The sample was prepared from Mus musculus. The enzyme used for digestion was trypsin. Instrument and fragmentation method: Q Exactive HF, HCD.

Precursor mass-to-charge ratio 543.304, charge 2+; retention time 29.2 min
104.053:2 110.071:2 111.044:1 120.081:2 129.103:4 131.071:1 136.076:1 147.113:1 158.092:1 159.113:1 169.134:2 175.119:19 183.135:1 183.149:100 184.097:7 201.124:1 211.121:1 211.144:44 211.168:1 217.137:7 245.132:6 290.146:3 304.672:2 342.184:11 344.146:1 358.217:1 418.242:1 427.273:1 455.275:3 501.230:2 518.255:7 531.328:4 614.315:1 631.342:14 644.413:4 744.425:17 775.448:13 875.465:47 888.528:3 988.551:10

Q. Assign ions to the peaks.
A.
| m/z | ion |
|---|---|
| 104.05 | imm(M) |
| 158.09 | y1-NH3 |
| 175.12 | y1 |
| 183.15 | a2 |
| 211.14 | b2 |
| 217.14 | int(IM-CO) |
| 245.13 | int(IM) |
| 290.15 | y2 |
| 342.18 | b3 |
| 344.15 | int(K[Succinyl]D) |
| 358.22 | int(IML) |
| 501.23 | y3-NH3 |
| 518.26 | y3 |
| 614.32 | y4-NH3 |
| 631.34 | y4 |
| 744.43 | y5 |
| 875.47 | y6 |
| 988.55 | y7 |

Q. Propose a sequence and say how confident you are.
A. {"PIMLLK[Succinyl]DR": "good, 90%"}

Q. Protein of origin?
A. Pyruvate dehydrogenase E1 component subunit alpha, somatic form, mitochondrial (Pdha1, P35486), residues 316 to 323.

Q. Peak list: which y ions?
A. y1, y2, y3, y4, y5, y6 and y7.

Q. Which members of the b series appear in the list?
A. b2 and b3.